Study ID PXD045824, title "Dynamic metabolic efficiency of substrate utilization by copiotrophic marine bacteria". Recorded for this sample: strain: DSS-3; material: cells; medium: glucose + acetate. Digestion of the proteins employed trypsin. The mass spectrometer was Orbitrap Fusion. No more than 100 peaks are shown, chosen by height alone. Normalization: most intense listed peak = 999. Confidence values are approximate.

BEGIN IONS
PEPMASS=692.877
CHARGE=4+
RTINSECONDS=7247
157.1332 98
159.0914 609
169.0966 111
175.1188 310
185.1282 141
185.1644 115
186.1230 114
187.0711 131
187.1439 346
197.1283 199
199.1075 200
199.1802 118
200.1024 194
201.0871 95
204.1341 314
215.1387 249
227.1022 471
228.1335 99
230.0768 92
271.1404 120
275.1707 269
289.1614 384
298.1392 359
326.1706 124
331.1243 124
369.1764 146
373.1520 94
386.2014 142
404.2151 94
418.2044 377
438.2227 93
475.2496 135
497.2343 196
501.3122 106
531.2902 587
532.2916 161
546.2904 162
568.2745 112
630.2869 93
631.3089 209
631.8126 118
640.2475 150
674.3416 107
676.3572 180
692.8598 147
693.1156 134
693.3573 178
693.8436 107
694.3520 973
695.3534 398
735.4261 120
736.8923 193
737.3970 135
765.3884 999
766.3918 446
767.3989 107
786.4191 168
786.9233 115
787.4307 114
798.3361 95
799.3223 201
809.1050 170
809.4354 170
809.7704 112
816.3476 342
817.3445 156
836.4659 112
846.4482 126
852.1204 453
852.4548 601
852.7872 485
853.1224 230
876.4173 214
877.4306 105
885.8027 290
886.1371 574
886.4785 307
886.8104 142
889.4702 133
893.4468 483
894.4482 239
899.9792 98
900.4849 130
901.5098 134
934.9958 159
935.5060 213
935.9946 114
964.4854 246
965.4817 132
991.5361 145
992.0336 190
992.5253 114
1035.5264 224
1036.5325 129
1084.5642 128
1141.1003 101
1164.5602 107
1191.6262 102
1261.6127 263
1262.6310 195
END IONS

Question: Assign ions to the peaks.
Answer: 204.1341 y2 +GK, 275.1707 y3 +A, 404.2151 y4 +E, 475.2496 y5 +A, 546.2904 y6 +A, 674.3416 y7 +Q, 736.8923 y14++, 786.4191 y15++ +V, 676.3572 y19+++, 809.1050 y22+++ +IER, 852.1204 y23+++ +E, 885.8027 y24+++ +T, 215.1387 b2 +LT, 1084.5642 b9, 934.9958 b16++, 991.5361 b17++ +L, 186.1230 y2-H2O, 386.2014 y4-H2O, 197.1283 b2-H2O, 326.1706 b3-H2O, 187.1439 a2, 271.1404 QAA internal, 737.3970 y14++ M+1, 786.9233 y15++ M+1, 787.4307 y15++ M+2, 809.4354 y22+++ M+1, 809.7704 y22+++ M+2, 852.4548 y23+++ M+1, 852.7872 y23+++ M+2, 853.1224 y23+++ M+3, 886.1371 y24+++ M+1, 886.4785 y24+++ M+2, 886.8104 y24+++ M+3, 992.0336 b17++ M+1

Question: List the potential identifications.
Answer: LTEIERLDNLVSEREALLQAAEAGK
Probability: 0.99
Probable co-eluting peptide: ADWTDNLPEAAQAYLENR, charge 3, m/z 692.99; its peaks: 175.1188 y1, 187.0711 b2, 289.1614 y2, 373.1520 b3, 418.2044 y3, 531.2902 y4, 694.3520 y5, 765.3884 y6, 816.3476 b7, 893.4468 y7, 964.4854 y8, 1035.5264 y9, 1164.5602 y10, 1261.6127 y11